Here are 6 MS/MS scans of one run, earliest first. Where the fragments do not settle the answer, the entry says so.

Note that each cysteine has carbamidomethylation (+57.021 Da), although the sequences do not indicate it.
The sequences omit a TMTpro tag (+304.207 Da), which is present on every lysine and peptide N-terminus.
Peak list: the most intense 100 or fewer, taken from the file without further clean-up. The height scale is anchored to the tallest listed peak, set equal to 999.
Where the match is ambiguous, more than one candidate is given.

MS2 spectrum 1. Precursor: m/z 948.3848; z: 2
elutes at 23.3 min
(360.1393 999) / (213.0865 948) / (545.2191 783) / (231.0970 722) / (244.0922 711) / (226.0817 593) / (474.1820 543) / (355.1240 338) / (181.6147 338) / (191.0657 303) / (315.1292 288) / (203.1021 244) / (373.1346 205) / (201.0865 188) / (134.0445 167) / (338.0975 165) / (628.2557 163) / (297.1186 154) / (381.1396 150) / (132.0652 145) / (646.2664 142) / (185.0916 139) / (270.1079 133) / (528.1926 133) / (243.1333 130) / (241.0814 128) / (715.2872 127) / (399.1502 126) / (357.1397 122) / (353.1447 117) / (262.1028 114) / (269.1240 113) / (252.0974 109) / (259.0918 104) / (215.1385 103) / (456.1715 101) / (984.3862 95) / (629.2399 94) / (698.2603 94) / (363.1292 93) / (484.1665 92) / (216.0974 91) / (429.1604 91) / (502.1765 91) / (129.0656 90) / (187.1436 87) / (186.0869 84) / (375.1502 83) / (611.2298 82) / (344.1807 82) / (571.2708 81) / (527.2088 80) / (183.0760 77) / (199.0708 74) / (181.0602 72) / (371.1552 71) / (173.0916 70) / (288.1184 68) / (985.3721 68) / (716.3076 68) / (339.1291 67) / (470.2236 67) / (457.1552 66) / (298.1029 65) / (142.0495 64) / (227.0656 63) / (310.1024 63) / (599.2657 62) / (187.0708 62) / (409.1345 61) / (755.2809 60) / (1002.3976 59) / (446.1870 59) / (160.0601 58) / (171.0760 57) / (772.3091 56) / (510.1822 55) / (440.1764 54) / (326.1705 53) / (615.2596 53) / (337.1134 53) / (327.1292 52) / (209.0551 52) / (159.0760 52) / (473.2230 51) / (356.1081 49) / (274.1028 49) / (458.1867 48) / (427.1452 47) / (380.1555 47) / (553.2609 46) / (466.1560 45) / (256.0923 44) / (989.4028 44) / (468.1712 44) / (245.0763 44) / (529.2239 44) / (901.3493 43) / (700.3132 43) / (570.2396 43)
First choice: no peptide assigned

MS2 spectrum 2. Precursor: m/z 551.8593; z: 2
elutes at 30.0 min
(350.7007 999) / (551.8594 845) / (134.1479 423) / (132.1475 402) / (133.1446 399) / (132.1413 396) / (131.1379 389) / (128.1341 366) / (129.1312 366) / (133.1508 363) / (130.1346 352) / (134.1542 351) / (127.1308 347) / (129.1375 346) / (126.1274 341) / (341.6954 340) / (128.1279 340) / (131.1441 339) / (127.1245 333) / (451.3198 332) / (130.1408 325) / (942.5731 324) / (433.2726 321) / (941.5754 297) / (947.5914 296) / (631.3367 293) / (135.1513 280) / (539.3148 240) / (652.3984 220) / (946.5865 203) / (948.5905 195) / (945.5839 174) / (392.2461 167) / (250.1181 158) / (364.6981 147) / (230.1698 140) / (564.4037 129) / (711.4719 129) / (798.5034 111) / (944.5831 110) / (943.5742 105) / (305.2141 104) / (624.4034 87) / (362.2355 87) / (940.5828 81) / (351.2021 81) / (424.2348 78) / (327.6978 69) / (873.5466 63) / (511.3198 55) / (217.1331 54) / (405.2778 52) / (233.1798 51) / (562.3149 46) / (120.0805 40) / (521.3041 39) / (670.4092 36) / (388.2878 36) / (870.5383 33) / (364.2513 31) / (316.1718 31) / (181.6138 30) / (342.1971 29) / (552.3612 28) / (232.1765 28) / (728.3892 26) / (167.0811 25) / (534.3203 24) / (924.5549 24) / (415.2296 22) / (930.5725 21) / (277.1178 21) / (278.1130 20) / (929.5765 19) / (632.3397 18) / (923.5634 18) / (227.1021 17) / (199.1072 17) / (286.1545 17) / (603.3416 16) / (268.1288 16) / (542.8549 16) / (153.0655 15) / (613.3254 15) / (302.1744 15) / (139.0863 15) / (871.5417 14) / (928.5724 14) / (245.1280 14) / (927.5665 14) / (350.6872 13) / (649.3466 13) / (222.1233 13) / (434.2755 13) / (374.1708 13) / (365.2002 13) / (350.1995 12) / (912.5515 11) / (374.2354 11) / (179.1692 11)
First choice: none found

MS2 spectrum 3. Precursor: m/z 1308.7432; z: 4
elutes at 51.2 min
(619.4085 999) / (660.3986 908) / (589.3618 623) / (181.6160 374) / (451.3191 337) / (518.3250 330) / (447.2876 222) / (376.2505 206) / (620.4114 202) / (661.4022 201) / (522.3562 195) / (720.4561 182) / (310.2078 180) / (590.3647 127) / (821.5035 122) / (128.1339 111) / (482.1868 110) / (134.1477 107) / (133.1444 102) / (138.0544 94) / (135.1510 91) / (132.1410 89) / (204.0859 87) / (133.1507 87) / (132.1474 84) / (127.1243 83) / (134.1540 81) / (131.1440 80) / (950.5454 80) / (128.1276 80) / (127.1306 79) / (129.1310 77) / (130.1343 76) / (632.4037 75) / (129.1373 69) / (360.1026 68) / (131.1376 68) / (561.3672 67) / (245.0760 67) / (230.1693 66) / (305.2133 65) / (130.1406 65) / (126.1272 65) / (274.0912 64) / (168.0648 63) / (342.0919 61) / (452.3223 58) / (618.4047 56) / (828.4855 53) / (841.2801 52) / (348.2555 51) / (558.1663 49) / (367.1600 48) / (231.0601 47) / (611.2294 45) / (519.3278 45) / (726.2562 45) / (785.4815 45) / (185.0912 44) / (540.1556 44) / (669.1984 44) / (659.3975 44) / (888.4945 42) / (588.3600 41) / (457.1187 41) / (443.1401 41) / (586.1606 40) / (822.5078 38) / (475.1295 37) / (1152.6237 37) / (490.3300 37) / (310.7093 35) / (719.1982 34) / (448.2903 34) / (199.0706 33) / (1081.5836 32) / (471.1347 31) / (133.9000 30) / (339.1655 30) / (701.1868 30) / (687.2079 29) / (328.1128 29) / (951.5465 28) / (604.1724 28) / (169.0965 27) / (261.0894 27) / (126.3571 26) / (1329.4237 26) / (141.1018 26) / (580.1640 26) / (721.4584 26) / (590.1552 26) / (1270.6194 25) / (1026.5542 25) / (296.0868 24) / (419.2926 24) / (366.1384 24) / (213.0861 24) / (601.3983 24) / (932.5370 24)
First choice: no peptide assigned

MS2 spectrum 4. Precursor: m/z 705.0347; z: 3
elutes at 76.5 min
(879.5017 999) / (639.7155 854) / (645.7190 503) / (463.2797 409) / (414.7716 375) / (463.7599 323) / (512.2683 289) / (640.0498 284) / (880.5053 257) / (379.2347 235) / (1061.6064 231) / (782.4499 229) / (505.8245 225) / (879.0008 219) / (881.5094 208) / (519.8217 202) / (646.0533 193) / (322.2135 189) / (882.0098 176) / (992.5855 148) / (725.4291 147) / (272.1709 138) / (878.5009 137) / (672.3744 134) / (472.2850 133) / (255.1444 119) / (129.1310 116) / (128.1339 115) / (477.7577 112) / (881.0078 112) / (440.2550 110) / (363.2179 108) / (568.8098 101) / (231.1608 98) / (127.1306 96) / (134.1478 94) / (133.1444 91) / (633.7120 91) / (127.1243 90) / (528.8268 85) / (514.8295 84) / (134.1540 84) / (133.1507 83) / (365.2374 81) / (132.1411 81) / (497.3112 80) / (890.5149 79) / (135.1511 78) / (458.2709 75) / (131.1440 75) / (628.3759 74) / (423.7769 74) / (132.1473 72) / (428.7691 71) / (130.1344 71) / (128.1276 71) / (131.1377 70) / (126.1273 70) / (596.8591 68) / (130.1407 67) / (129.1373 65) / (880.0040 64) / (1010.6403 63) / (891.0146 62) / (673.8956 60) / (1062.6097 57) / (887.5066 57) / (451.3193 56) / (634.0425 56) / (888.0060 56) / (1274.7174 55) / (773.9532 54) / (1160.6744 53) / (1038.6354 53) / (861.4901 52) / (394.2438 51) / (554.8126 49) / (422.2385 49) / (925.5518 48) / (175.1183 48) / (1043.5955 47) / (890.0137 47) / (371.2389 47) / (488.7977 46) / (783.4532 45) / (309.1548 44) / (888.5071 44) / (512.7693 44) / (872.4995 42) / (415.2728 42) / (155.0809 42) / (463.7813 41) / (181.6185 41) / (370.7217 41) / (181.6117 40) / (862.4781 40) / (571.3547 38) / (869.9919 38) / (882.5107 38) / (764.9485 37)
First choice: none found

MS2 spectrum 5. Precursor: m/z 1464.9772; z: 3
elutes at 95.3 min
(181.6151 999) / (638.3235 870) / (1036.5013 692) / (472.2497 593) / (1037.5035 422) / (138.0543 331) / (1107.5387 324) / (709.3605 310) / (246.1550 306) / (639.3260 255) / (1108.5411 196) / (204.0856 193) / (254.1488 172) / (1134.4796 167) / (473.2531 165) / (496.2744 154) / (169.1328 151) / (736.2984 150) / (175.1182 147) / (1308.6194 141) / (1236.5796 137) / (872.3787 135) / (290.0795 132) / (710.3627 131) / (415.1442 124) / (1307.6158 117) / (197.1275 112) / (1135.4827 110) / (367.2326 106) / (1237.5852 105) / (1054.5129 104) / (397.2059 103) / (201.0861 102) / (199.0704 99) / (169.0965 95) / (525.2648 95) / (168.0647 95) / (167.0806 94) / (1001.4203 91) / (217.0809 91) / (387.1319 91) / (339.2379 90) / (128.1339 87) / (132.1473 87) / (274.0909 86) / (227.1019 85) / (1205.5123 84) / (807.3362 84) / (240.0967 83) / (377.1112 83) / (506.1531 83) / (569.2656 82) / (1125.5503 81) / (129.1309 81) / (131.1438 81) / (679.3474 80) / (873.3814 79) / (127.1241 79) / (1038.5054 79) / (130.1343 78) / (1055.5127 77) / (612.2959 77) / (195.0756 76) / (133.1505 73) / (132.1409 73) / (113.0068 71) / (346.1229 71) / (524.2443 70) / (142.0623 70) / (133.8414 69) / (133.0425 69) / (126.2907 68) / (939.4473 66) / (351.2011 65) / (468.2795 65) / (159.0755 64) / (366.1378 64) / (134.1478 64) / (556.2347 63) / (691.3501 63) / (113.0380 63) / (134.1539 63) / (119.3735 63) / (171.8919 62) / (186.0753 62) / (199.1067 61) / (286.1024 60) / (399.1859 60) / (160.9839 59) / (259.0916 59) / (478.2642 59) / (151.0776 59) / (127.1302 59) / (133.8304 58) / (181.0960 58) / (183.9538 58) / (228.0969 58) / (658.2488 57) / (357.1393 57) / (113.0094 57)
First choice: none found

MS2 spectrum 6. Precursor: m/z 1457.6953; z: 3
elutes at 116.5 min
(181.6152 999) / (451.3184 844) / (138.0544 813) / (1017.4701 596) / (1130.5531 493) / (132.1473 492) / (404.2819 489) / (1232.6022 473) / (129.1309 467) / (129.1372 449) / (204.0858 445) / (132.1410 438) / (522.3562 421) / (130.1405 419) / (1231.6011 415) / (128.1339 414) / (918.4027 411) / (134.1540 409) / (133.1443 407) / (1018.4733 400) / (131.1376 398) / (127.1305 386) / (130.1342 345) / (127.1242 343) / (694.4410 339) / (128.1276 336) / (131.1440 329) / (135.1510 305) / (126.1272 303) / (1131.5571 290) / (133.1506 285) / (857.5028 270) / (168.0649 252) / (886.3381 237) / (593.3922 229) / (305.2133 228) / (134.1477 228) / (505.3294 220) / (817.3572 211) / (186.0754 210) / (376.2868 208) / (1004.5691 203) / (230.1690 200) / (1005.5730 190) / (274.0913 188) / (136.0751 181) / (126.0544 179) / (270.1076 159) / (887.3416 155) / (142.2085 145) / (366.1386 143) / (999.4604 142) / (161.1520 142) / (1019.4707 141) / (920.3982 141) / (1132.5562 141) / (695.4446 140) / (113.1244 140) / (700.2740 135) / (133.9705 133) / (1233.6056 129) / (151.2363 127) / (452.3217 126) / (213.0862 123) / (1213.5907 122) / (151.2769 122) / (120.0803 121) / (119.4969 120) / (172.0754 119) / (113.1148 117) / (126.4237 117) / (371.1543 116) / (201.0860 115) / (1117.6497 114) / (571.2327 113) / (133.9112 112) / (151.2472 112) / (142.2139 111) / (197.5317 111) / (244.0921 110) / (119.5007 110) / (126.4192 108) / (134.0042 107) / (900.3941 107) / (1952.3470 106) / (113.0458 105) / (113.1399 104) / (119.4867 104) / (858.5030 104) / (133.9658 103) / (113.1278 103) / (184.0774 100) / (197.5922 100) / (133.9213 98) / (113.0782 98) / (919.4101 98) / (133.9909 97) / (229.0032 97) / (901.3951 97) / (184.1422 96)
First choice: unidentified

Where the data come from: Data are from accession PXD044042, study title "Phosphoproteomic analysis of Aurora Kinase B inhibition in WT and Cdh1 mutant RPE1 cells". The material is from Homo sapiens. Urea lysis, reduction/alkylation, LysC/trypsin digestion, TMT16 labelling, pooling, Fe-NTA phosphopeptide enrichment, StageTip desalting; hrMS2 on Orbitrap Eclipse (flow-through fractionated by basic reverse phase for RTS-SPS-MS3). Sample conditions: strain: RPE1; material: cells; tmt mix: wild type and Cdh1 mutant, barasertib and untreated. Cleaved with trypsin. Acquisition: HCD on Orbitrap Eclipse.